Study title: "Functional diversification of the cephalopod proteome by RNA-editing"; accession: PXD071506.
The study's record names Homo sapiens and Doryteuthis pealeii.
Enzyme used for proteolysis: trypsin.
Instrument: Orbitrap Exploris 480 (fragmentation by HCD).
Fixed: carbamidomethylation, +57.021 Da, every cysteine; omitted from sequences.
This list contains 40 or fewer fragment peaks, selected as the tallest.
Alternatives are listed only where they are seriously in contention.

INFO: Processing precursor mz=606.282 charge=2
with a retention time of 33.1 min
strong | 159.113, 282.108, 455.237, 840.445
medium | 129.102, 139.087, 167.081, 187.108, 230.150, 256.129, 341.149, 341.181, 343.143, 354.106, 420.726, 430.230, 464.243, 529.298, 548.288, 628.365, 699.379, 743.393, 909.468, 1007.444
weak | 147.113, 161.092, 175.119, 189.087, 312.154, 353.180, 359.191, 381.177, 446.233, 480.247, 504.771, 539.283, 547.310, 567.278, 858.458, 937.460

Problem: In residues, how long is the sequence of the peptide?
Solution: Residue count: 11.

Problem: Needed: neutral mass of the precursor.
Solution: 1210.549 Da, which is the difference m/z − 1.00728 multiplied by 2.

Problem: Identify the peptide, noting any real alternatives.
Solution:
#1 SVSPDVVAET[Phospho]K [firm]

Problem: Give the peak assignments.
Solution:
129.10  y(1)-H2O
147.11  y(1)
159.11  a(2)
187.11  b(2)
230.15  y(2)-H3PO4
256.13  b(3)-H2O
312.15  internal PDV
353.18  b(4)-H2O
359.19  y(3)-H3PO4
420.73  y(8)-H3PO4++
430.23  y(4)-H3PO4
464.24  y(9)-H3PO4++
529.30  y(5)-H3PO4
567.28  b(6)-H2O
628.37  y(6)-H3PO4
743.39  y(7)-H3PO4
840.45  y(8)-H3PO4
1007.44  y(9)-H2O